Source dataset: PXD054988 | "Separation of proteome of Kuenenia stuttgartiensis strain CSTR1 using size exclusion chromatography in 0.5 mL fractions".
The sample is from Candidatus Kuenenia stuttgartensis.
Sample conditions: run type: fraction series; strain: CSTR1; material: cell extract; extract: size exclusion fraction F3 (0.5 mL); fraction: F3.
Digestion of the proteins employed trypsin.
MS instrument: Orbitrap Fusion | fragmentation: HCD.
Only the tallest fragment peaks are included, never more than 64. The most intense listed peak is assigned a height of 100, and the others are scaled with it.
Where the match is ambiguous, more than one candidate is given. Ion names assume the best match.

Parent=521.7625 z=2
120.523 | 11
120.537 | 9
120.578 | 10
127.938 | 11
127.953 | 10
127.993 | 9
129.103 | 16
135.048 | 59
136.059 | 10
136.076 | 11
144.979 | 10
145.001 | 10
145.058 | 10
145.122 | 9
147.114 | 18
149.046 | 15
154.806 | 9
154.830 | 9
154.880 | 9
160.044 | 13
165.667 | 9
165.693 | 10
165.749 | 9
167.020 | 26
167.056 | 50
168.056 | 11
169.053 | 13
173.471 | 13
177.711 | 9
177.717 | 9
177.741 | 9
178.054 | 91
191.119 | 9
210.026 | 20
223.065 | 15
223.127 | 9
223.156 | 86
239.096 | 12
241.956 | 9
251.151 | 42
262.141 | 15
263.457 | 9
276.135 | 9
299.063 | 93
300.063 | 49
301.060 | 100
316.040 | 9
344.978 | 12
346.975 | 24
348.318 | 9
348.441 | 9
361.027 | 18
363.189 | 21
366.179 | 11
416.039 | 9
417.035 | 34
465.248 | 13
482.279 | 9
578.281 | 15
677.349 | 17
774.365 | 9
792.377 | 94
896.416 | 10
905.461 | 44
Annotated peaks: y(1) (147.114), y(2) (262.141), y(3) (363.189), y(5) (578.281), y(6) (677.349), y(7) (792.377), y(8) (905.461), b(2) (251.151), b(3) (366.179), b(4) (465.248), b(8) (896.416), y(1)-H2O (129.103), y(7)-H2O (774.365), a(2) (223.156)
Proposed sequence: HIDVSQTDK
P(correct): 0.99
Mods: none | Formula: C43H71N13O17 | Theoretical neutral mass: 1041.5091 Da | Precursor error: +1.3 ppm | Explained intensity: 30% | Bonds covered: 7 of 8 | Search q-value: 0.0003 | From protein: Putative 3-oxoacyl carrier protein reductase (fabG, Q1PZC3) | Observed mass: 1041.510 Da